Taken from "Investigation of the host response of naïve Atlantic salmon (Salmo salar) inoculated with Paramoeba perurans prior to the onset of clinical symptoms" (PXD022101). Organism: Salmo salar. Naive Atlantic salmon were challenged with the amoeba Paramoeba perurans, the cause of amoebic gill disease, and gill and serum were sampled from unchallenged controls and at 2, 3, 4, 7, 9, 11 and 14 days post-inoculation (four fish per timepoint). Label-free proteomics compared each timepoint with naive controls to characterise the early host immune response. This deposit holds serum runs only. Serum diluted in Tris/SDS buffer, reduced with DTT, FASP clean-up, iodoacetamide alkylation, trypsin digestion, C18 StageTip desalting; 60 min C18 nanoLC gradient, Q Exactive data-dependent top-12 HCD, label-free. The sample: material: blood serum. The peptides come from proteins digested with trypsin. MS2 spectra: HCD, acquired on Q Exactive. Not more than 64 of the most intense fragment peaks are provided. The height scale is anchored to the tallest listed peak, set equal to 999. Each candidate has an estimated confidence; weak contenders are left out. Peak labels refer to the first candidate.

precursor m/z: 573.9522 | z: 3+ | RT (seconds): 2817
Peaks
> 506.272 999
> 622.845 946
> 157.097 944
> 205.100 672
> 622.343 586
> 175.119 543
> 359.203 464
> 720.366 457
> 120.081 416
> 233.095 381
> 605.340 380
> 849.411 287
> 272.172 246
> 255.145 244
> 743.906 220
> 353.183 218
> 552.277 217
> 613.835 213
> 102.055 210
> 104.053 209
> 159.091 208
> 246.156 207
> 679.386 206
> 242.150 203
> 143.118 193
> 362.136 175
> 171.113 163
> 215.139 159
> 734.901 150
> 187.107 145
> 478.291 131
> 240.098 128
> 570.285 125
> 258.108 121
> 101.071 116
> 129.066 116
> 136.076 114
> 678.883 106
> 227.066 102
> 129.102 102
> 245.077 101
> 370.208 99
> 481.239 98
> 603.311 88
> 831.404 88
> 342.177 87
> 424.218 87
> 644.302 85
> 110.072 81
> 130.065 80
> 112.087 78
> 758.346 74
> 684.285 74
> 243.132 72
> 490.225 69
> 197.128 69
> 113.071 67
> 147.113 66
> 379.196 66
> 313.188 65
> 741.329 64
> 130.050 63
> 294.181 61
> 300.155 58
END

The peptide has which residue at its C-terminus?
Arginine (R)

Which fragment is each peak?
506.272 (y4) | 175.119 (y1) | 359.203 (y3) | 720.366 (y6) | 120.081 (Imm-F) | 605.340 (y5) | 849.411 (y7) | 272.172 (y2) | 255.145 (y2-NH3) | 353.183 (b3-H2O) | 552.277 (b5-H2O) | 102.055 (a1) | 104.053 (Imm-M) | 242.150 (int. QL) | 143.118 (int. GL-CO) | 171.113 (int. GL) | 215.139 (int. LE-CO) | 240.098 (b2-H2O) | 570.285 (b5) | 258.108 (b2) | 101.071 (Imm-Q) | 227.066 (int. ED-H2O) | 245.077 (int. ED) | 370.208 (int. QLQ) | 481.239 (b4-H2O) | 831.404 (y7-H2O) | 342.177 (y3-NH3) | 112.087 (Imm-R-NH3) | 758.346 (b7) | 243.132 (int. LE) | 313.188 (int. LQA) | 741.329 (b7-NH3) | 300.155 (int. GLE)

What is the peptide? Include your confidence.
- EQLQAMGLEDVFSPR (prob. 99%)